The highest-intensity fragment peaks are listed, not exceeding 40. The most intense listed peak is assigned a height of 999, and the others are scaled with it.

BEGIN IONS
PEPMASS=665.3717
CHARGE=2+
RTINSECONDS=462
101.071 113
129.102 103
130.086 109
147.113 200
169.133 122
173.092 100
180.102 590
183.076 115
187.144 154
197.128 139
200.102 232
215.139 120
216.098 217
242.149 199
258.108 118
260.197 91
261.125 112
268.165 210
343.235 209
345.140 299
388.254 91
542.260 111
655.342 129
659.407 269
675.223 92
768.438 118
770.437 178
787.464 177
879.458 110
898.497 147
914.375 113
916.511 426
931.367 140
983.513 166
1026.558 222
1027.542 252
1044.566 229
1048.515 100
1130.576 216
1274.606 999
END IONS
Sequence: ATIQEQGTLQIK
Probability: 0.99
Alternatives: none
Modifications: none
Molecular formula: C57H100N16O20
Precursor error: -0.9 ppm
Neutral mass: 1328.729 Da
Peak identities:
mz,ion
101.071,imm Q
129.102,y1-18
130.086,y1-17
147.113,y1
173.092,b2
260.197,y2
268.165,b3-18
388.254,y3
659.407,y6
770.437,y7-17
787.464,y7
898.497,y8-18
916.511,y8
1026.558,y9-18
1027.542,y9-17
1044.566,y9

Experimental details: The digest was prepared with trypsin. Instrument for these spectra: Orbitrap Fusion Lumos.